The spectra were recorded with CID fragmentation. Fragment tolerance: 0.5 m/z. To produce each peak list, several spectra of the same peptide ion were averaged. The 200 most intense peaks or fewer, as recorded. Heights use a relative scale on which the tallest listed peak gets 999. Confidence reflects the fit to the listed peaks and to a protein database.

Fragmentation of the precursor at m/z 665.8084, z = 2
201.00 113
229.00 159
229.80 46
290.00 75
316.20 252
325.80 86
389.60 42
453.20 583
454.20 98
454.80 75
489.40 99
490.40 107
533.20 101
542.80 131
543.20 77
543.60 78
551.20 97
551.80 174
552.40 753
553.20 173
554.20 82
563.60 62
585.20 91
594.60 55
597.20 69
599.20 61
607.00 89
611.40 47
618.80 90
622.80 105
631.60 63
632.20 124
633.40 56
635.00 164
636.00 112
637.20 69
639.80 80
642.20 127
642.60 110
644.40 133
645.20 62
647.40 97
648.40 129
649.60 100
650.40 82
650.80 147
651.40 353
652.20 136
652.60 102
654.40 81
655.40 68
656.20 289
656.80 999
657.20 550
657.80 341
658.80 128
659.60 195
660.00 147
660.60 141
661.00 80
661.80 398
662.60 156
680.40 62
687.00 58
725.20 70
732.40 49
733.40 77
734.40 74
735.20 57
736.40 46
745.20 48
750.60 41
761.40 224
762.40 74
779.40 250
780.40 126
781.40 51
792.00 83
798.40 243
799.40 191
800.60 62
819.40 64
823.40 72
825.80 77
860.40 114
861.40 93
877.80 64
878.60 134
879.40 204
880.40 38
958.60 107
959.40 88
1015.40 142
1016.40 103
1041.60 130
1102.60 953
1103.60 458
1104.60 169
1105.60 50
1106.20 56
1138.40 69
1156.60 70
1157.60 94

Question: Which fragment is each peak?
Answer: 290.00 y(2) | 453.20 y(3) | 552.40 y(4) | 651.40 y(5) | 798.40 y(6) | 958.60 y(7) | 1015.40 y(8) | 1102.60 y(9) | 551.80 y(9)++ | 229.00 b(2) | 316.20 b(3) | 533.20 b(5) | 680.40 b(6) | 779.40 b(7) | 878.60 b(8) | 1041.60 b(9) | 1156.60 b(10) | 761.40 b(7)-H2O | 860.40 b(8)-H2O | 1138.40 b(10)-H2O | 656.80 prec-H2O++ | 454.20 y(3) isotope | 762.40 b(7)-H2O isotope | 780.40 b(7) isotope | 1016.40 y(8) isotope | 1103.60 y(9) isotope

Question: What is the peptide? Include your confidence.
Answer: VESGC(+57.02)FVVYDR
How sure: 99%
Not ruled out: n/a

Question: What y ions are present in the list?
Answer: y2, y3, y4, y5, y6, y7, y8 and y9.

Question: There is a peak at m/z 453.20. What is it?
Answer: m/z 453.20 is assigned as y(3), that is, the last 3 residues (YDR), charge 1+.

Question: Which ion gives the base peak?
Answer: The ion observed at m/z 656.80 is prec-H2O++. It represents the whole peptide after loss of water.